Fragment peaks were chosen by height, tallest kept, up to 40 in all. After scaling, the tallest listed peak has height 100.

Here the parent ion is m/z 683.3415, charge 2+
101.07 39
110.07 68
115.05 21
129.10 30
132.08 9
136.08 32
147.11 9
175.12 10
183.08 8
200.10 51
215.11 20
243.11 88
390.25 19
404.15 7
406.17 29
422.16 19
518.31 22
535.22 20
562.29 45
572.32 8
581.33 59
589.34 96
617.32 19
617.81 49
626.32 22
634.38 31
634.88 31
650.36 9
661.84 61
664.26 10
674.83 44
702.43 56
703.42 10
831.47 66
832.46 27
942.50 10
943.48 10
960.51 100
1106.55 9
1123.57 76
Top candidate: [+43.0058]-AQYEEIAQRSK
Chance of being right: 0.99
Mods: carbamylation on the N-terminus | Formula: C57H92N18O21 | Monoisotopic mass: 1364.6684 Da | Error: +0.0 ppm | Neutral mass: 1364.668 Da | Stretches of unproven order: R9-S10
Labelled peaks:
101.07 39 Imm-Q
110.07 68 ?
115.05 21 b1
129.10 30 y1-H2O
132.08 9 ?
136.08 32 Imm-Y
147.11 9 y1
175.12 10 ?
183.08 8 ?
200.10 51 internal AQ
215.11 20 a2
243.11 88 b2
390.25 19 y3
404.15 7 internal YEE-H2O
406.17 29 b3
422.16 19 internal YEE
518.31 22 y4
535.22 20 b4
562.29 45 y9++
572.32 8 y5-NH3
581.33 59 ?
589.34 96 y5
617.32 19 y10-H2O++
617.81 49 y10-NH3++
626.32 22 y10++
634.38 31 ?
634.88 31 ?
650.36 9 ?
661.84 61 ?
664.26 10 b5
674.83 44 precursor-NH3++
702.43 56 y6
703.42 10 ?
831.47 66 y7
832.46 27 ?
942.50 10 y8-H2O
943.48 10 y8-NH3
960.51 100 y8
1106.55 9 y9-NH3
1123.57 76 y9

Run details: Source organism: Homo sapiens. Experimental condition: strain: U2OS; treatment: hydroxyurea; time: 2 h; extract: His10-SUMO-2 conjugate purification (denaturing). Peptides were produced with trypsin as the protease. Precursors were fragmented using HCD.